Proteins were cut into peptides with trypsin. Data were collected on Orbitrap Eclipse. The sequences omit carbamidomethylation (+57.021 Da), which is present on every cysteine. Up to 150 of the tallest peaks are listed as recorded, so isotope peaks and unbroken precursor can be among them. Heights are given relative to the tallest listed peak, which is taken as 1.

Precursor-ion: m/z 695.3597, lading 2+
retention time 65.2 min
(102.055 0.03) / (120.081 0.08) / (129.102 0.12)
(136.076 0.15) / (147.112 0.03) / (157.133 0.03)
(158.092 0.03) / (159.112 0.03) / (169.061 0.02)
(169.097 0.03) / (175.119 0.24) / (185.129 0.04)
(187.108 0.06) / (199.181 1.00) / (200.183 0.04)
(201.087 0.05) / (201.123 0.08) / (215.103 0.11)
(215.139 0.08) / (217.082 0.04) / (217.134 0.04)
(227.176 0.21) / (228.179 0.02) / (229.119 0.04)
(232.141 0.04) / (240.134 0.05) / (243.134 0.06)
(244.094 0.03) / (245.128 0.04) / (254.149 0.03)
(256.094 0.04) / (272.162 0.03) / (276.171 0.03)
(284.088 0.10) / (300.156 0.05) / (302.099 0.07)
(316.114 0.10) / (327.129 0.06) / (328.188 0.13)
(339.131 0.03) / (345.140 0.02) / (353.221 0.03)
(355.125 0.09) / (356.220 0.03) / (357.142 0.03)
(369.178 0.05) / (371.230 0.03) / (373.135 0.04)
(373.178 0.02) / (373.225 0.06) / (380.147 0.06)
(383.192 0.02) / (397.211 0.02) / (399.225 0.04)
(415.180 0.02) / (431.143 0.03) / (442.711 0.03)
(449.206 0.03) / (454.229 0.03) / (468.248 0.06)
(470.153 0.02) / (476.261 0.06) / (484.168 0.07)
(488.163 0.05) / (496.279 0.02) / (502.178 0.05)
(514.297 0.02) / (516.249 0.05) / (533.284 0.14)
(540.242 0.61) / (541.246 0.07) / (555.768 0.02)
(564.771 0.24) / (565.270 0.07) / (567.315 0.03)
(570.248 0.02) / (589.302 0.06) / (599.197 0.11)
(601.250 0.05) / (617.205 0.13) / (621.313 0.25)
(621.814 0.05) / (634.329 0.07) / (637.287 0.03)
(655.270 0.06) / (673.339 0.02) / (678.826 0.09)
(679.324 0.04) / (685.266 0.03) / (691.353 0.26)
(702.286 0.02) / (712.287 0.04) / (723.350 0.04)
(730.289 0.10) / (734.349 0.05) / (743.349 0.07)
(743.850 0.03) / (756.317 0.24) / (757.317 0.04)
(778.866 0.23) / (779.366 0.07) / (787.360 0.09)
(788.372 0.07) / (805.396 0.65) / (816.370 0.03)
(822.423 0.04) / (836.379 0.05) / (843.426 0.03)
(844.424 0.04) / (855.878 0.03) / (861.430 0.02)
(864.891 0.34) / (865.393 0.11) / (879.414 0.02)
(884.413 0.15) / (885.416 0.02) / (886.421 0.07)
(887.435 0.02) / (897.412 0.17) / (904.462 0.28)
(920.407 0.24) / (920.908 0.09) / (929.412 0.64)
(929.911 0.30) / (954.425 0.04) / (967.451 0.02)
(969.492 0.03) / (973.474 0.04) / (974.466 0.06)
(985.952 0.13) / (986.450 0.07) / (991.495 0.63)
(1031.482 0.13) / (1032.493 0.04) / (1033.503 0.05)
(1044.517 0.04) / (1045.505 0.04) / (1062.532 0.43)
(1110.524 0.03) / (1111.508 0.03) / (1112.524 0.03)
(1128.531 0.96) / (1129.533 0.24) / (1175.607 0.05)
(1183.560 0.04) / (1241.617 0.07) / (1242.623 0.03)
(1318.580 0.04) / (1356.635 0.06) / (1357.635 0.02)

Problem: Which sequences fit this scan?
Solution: VDIASVNGTGPFGR
Conf.: 99%

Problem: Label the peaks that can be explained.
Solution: 805.396 [y8] | 991.495 [y10] | 1062.532 [y11] | 904.462 [y9] | 691.353 [y7] | 175.119 [y1] | 533.284 [y5] | 328.188 [b3] | 215.103 [b2] | 120.081 [imm(F)] | 634.329 [y6] | 974.466 [y10-NH3] | 468.248 [b5-H2O] | 476.261 [y4] | 187.108 [a2] | 300.156 [int(DIA)] | 1175.607 [y12] | 399.225 [b4] | 232.141 [y2] | 1045.505 [y11-NH3] | 1044.517 [y11-H2O] | 567.315 [b6-H2O] | 254.149 [int(IAS-H2O)] | 371.230 [a4] | 272.162 [int(IAS)] | 158.092 [y1-NH3] | 673.339 [y7-H2O]

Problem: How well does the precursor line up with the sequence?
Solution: Error in ppm: 0.0 (calculated m/z 695.3597).

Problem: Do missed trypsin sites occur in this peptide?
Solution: Zero.

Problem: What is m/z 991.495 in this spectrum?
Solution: Peak m/z 991.495 -> y10: the last 10 residues (SVNGTGPFGR), charge 1+.